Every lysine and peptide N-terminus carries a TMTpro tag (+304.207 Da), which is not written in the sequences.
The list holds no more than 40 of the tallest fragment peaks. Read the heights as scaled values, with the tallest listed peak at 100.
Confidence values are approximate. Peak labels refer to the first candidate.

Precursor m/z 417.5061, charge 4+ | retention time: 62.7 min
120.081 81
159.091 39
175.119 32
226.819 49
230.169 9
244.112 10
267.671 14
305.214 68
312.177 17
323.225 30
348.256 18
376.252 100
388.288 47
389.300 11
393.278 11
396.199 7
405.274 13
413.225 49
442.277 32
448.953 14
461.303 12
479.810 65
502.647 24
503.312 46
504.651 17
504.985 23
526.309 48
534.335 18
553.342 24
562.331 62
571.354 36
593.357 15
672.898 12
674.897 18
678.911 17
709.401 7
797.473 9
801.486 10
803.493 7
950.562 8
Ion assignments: 175.119: y1, 312.177: y2, 413.225: y3, 526.309: y4, 479.810: y5 2+, 553.342: y6 2+, 376.252: b1, 562.331: b2, 709.401: b3, 571.354: b4 2+, 396.199: y3-NH3, 348.256: a1, 534.335: a2, 120.081: imm. F, 159.091: imm. W, 305.214: tag ion
Peptide matches: {"AWFKLTHR": 0.99}
PTMs: only the fixed ones
Molecular formula: C67[13C]14H125N17[15N]4O16
Protein's organism: Bdellovibrio bacteriovorus
Residues the ladder does not order: none

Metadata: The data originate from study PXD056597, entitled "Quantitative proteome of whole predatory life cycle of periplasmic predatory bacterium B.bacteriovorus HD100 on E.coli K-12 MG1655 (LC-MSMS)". The biological material was derived from Bdellovibrio bacteriovorus HD100. Proteins were cut into peptides with trypsin. Mass spectrometer: Orbitrap Fusion Lumos.